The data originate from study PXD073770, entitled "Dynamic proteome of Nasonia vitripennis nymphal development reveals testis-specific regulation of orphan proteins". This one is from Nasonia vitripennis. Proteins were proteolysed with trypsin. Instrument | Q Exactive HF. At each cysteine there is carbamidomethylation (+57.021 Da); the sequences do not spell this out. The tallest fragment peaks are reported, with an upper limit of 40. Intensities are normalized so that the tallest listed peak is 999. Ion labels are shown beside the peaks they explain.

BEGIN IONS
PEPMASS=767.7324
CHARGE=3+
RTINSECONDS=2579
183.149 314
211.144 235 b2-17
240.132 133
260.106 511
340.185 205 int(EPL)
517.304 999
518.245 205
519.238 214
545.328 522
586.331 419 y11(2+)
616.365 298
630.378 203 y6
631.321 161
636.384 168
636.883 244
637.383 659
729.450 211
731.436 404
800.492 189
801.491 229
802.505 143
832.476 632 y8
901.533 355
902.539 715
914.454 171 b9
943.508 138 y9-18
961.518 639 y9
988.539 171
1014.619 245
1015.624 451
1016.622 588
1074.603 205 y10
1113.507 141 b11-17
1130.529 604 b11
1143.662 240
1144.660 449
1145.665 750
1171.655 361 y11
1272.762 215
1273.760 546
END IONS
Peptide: VKAVNSEGESEPLETTIPTTAK (confidence 0.90)
Modifications: none
Elemental formula: C98H165N25O38
Calculated mass: 2300.1747 Da
Error: +0.3 ppm
Matched intensity: 28%
Bonds covered: 6 of 21
Observed mass: 2300.175 Da